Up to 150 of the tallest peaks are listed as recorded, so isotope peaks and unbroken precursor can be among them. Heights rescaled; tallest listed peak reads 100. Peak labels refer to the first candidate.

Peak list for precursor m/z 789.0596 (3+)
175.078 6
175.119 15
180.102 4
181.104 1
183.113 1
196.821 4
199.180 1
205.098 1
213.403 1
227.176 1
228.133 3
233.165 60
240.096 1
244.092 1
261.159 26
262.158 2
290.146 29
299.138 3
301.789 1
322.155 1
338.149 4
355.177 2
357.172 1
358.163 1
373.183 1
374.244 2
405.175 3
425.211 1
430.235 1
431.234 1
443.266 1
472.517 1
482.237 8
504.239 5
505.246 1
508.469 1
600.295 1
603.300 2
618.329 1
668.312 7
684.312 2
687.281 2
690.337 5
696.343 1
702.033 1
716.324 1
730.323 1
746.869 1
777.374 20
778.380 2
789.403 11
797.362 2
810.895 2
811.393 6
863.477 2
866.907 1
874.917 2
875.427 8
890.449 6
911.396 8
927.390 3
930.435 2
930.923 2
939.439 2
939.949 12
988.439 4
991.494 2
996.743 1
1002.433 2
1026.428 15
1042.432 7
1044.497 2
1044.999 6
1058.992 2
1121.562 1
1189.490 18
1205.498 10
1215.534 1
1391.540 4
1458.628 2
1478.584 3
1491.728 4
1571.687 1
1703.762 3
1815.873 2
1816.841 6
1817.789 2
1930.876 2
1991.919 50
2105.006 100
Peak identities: 175.119 -> y1; 290.146 -> y2; 405.175 -> y3; 504.239 -> y4; 603.300 -> y5; 690.337 -> y6; 777.374 -> y7; 890.449 -> y8; 991.494 -> y9; 1491.728 -> y13; 810.895 -> y14++; 874.917 -> y15++; 939.439 -> y16++; 1991.919 -> y17; 2105.006 -> y18; 261.159 -> b2; 374.244 -> b3; 930.435 -> y16-H2O++; 930.923 -> y16-NH3++; 1044.497 -> y18-NH3++; 600.295 -> b5-NH3; 233.165 -> a2; 199.180 -> IL-CO internal; 227.176 -> IL internal; 228.133 -> LN internal; 244.092 -> NE internal; 505.246 -> y4 iso1; 778.380 -> y7 iso1
Suggested sequence: FILNEQETNRETISSVVDDR, 0.99
Formula: C99H161N29O38 | Explained intensity: 63% | Cleavages seen: 15 of 19 | Protein: Beta-glucosidase cel3A (SMACR_05638, A0A8S8ZIP8) | Residues: 185-204 | Taxon: Sordaria macrospora | Measured neutral mass: 2364.157 Da | Peptide ends: one end was not made by the enzyme | Residues whose order the peaks leave open: F1-I2, T8-E11

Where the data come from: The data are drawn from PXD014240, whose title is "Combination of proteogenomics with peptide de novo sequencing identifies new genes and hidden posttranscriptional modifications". Organism(s): Sordaria macrospora. The sample: strain: R19027 (wild type); genotype: wild type; genome: PRJNA391581; material: mycelium; time: 7 days; medium: BMM liquid medium; method: trypsin digestion, pH 8. The peptides come from proteins digested with trypsin.